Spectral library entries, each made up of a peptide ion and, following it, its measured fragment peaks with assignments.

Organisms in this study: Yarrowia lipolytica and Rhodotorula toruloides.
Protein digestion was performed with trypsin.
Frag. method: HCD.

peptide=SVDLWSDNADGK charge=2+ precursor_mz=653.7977
129.1014 | 0.03 [y(1)-18]
138.2708 | 0.03
144.2104 | 0.03
147.3839 | 0.03
159.0906 | 0.08 [Imm-W]
159.1116 | 0.65 [a(2)]
175.1171 | 0.05
178.3277 | 0.06
187.1065 | 0.25 [b(2)]
201.1222 | 0.16 [int(DL-28)]
204.1328 | 0.09 [y(2)]
229.1160 | 0.04 [int(DL)]
302.0956 | 0.06
302.1333 | 0.76 [b(3)]
318.4627 | 0.03
319.1607 | 0.05 [y(3)]
365.2215 | 0.04
387.2214 | 0.10 [a(4)]
415.2154 | 0.12 [b(4)]
438.1825 | 0.07 [y(8)-17^2]
446.6915 | 0.05 [y(8)^2]
456.7993 | 0.03
504.2404 | 0.06 [y(5)]
537.2675 | 0.08
619.2684 | 0.10 [y(6)]
625.4055 | 0.05
636.3366 | 0.04
645.2858 | 0.04 [prec-17^2]
689.2579 | 0.04
706.2981 | 0.77 [y(7)]
724.1447 | 0.05
874.3601 | 0.10 [y(8)-18]
875.3352 | 0.04
888.8248 | 0.04
892.3773 | 1.00 [y(8)]
963.8770 | 0.04
1005.4655 | 0.22 [y(9)]
1120.4882 | 0.74 [y(10)]
1122.5480 | 0.04
Confidence: high, 99%

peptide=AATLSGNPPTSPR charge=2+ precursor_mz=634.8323
110.0703 | 0.08
113.2605 | 0.04
129.1019 | 0.09
134.8772 | 0.04
135.0865 | 0.04
136.0752 | 0.09
160.2693 | 0.05
170.1610 | 0.04
175.1176 | 0.07 [y(1)]
178.3163 | 0.13
178.3356 | 0.05
187.1436 | 0.06
198.1246 | 0.06
203.9677 | 0.05
212.1027 | 0.07 [int(NP)]
220.1195 | 0.06
221.1010 | 0.07
226.1186 | 0.15 [b(3)-18]
234.1452 | 0.05
242.1499 | 0.10
244.1284 | 0.20 [b(3)]
248.1149 | 0.14
249.0970 | 0.22
266.1237 | 0.17
272.1721 | 0.09 [y(2)]
311.2076 | 0.10
327.6792 | 0.06 [y(6)^2]
339.2014 | 0.09 [b(4)-18]
357.2120 | 0.07 [b(4)]
369.1652 | 0.06
413.1626 | 0.15
429.1888 | 0.12
430.1918 | 0.16
485.5834 | 0.06
488.2133 | 0.11
542.0256 | 0.06
552.2819 | 0.07
557.3019 | 0.10 [y(5)]
616.2725 | 0.50
617.2632 | 0.30
620.3614 | 0.13
625.2786 | 0.07
625.8130 | 0.07
654.3584 | 1.00 [y(6)]
768.4046 | 0.20 [y(7)]
825.4265 | 0.47 [y(8)]
912.4574 | 0.59 [y(9)]
1025.5385 | 0.14 [y(10)]
1026.5212 | 0.10
1040.5002 | 0.08
1126.5895 | 0.08 [y(11)]
1140.5582 | 0.08
Confidence: high, 99%

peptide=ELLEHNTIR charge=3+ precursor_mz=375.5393
110.0703 | 0.23 [Imm-H]
116.0697 | 0.05
120.0797 | 0.22
129.0647 | 0.07
129.1012 | 0.15
130.0645 | 0.06
130.0850 | 0.07
141.0648 | 0.05
147.1116 | 0.15
157.1324 | 0.15
158.0913 | 0.14 [y(1)-17]
173.1272 | 0.13
175.1177 | 0.64 [y(1)]
178.3131 | 0.05
197.1272 | 0.73
201.1220 | 0.11
215.1378 | 0.32 [a(2)]
221.1018 | 0.14
225.1227 | 0.06 [b(2)-18]
243.1332 | 0.06 [b(2)]
249.0967 | 0.21 [int(EH-18)]
249.1229 | 0.11
258.1442 | 0.05
262.1497 | 0.09
267.1074 | 0.12 [int(EH)]
270.1223 | 0.12
278.9407 | 0.08
280.1055 | 0.05
288.2014 | 0.10 [y(2)]
294.8302 | 0.08 [y(7)^3]
294.9536 | 0.34
296.9505 | 1.00
298.1165 | 0.07
311.6733 | 0.05 [y(5)-18^2]
312.1001 | 0.07
312.1666 | 0.09 [y(5)-17^2]
314.9575 | 0.19
320.6786 | 0.92 [y(5)^2]
320.7225 | 0.05
326.1651 | 0.05
338.1819 | 0.12
347.2266 | 0.06
356.9541 | 0.36
367.1907 | 0.11
367.6818 | 0.27
385.1997 | 0.24 [y(6)^2]
389.2500 | 0.20 [y(3)]
409.2204 | 0.08
410.2200 | 0.09
423.7319 | 0.10
424.2247 | 0.10
433.2307 | 0.07 [y(7)-17^2]
434.2587 | 0.20
441.7417 | 0.51 [y(7)^2]
467.2231 | 0.08
472.2784 | 0.06
473.2788 | 0.09
485.2831 | 0.05 [y(4)-18]
486.2648 | 0.08 [y(4)-17]
503.2925 | 0.67 [y(4)]
566.2909 | 0.28
640.3514 | 0.37 [y(5)]
751.3818 | 0.05 [y(6)-18]
769.3920 | 0.14 [y(6)]
Confidence: high, 99%

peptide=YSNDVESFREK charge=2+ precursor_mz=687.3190
136.0742 | 0.53 [Imm-Y]
141.6189 | 0.11
142.3620 | 0.10
145.0415 | 0.12
153.3717 | 0.10
155.2079 | 0.11
162.7627 | 0.11
178.3278 | 0.32
223.1046 | 0.22 [a(2)]
223.5130 | 0.13
251.1013 | 0.35 [b(2)]
480.1687 | 0.41 [b(4)]
553.7545 | 0.16 [y(9)-17^2]
562.2682 | 0.50 [y(9)^2]
605.7843 | 0.48 [y(10)^2]
666.3566 | 0.45 [y(5)]
678.3189 | 0.25 [prec-18^2]
678.8021 | 0.26 [prec-17^2]
707.5325 | 0.15
795.3948 | 1.00 [y(6)]
894.4670 | 0.44 [y(7)]
920.2322 | 0.16
1009.4944 | 0.39 [y(8)]
1123.5363 | 0.47 [y(9)]
1210.5620 | 0.26 [y(10)]
Confidence: high, 99%

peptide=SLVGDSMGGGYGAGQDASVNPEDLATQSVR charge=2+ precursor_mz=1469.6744
123.9494 | 0.02
175.1183 | 0.11 [y(1)]
178.3255 | 0.07
185.3570 | 0.02
242.8039 | 0.03
274.1859 | 0.03 [y(2)]
304.8128 | 0.03
361.2189 | 0.23 [y(3)]
472.2433 | 0.03 [b(5)]
489.2789 | 0.12 [y(4)]
590.3267 | 0.28 [y(5)]
661.3630 | 0.27 [y(6)]
672.2975 | 0.03 [b(7)-18]
707.2302 | 0.03
774.4468 | 0.16 [y(7)]
804.3614 | 0.03 [b(9)]
843.3588 | 0.05 [b(10)-18]
861.3759 | 0.05 [b(10)]
889.4725 | 0.14 [y(8)]
1006.4265 | 0.07 [b(11)-18]
1024.4403 | 0.09 [b(11)]
1063.4493 | 0.03 [b(12)-18]
1081.4677 | 0.05 [b(12)]
1115.5663 | 1.00 [y(10)]
1125.0240 | 0.07 [y(23)^2]
1134.4840 | 0.06 [b(13)-18]
1152.4926 | 0.09 [b(13)]
1190.5459 | 0.03 [y(24)^2]
1229.6112 | 0.72 [y(11)]
1234.0610 | 0.09 [y(25)^2]
1265.5562 | 0.03
1320.0784 | 0.12 [y(27)^2]
1328.6801 | 0.15 [y(12)]
1337.5642 | 0.04 [b(15)]
1369.6104 | 0.09 [y(28)^2]
1392.5579 | 0.03
1415.7079 | 0.18 [y(13)]
1451.6650 | 0.04
1452.6193 | 0.05 [b(16)]
1460.6746 | 0.12 [prec-18^2]
1486.7452 | 0.15 [y(14)]
1523.6345 | 0.05 [b(17)]
1601.7688 | 0.13 [y(15)]
1691.7374 | 0.06 [b(19)-18]
1709.7424 | 0.05 [b(19)]
1786.8560 | 0.15 [y(17)]
1805.7653 | 0.04 [b(20)-18]
1823.7899 | 0.08 [b(20)]
1857.8938 | 0.03 [y(18)]
1902.4866 | 0.03
1914.8943 | 0.14 [y(19)]
Confidence: high, 99%